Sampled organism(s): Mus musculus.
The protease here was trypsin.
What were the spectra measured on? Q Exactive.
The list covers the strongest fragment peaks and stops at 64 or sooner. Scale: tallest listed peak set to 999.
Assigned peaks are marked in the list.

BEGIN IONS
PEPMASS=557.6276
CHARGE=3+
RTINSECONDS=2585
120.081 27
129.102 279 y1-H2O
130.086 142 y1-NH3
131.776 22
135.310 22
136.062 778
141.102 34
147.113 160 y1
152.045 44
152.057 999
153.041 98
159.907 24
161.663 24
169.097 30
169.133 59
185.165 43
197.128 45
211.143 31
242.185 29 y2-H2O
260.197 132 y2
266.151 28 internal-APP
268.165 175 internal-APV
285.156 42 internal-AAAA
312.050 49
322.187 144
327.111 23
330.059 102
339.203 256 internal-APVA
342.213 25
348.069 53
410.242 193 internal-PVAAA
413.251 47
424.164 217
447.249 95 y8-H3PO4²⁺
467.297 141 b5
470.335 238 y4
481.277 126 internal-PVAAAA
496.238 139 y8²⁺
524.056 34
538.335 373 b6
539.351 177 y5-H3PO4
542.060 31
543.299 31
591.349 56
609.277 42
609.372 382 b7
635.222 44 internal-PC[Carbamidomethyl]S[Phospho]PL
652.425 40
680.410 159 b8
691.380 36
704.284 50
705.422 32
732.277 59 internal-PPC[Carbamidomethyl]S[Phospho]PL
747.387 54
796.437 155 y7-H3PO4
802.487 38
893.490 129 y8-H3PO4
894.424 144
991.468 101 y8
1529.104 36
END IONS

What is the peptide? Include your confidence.
KAPVAAAAPPC[Carbamidomethyl]S[Phospho]PLLK
Confidence: very strong, 99%